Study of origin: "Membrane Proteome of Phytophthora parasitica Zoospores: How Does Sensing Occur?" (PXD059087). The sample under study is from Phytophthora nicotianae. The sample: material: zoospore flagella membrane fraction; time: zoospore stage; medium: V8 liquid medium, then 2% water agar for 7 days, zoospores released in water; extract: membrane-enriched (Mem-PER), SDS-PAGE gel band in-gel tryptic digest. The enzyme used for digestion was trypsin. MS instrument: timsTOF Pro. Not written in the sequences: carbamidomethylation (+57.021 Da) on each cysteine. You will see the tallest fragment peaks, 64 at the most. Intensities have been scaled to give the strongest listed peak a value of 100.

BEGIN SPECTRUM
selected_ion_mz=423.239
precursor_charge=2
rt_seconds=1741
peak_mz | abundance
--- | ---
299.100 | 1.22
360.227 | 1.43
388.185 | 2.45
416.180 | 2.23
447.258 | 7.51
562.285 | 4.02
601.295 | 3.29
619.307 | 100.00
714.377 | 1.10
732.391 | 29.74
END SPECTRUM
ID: LIGDSGVGK (leaning, 80%) or LLGDSGVGK (doubtful, 10%)
The I/L forms fit the peaks equally well.
Neutral mass: 844.463 Da
Marked peaks, taking the likeliest candidate: 360.23 y4, 447.26 y5, 562.29 y6, 601.30 y7-H2O, 619.31 y7, 714.38 y8-H2O, 732.39 y8